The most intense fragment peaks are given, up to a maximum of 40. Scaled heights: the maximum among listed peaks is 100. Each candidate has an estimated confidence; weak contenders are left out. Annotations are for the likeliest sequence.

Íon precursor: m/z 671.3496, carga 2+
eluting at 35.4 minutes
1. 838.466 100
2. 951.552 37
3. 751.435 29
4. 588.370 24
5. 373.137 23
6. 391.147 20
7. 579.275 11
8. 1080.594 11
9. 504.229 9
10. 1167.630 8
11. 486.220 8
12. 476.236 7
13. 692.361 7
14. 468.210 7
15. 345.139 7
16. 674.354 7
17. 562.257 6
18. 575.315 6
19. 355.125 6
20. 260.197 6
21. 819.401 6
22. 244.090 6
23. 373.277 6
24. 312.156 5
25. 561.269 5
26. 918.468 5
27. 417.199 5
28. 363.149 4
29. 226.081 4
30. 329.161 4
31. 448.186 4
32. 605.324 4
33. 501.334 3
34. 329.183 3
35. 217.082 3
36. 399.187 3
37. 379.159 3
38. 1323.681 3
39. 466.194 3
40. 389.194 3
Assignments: 260.197 [y2] | 373.277 [y3] | 501.334 [y4] | 588.370 [y5] | 751.435 [y6] | 838.466 [y7] | 951.552 [y8] | 1080.594 [y9] | 1167.630 [y10] | 391.147 [b4] | 504.229 [b5] | 575.315 [y10-H2O++] | 244.090 [b3-H2O] | 373.137 [b4-H2O] | 486.220 [b5-H2O] | 363.149 [a4] | 476.236 [a5] | 217.082 [int SE] | 329.183 [int SQL] | 379.159 [int YSQ] | 417.199 [int SSEI] | 466.194 [int SYSQ]
Proposed sequence: SSSEISYSQLLK
Probability: 0.99
Formula: C58H96N14O22
Mass error: +1.7 ppm
Explained intensity: 77%
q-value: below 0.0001
Protein match: ATP-dependent zinc metalloprotease FtsH (ftsH, B8H444)
Protein positions: 30-41
Organism: Caulobacter vibrioides
Precursor neutral mass: 1340.685 Da

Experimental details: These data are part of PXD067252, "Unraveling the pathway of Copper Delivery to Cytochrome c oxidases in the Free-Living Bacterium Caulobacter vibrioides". The analysed material came from Caulobacter vibrioides NA1000. Sample details: strain: NA1000; material: whole cells. The proteins were cleaved with trypsin. The spectra were recorded on timsTOF Pro.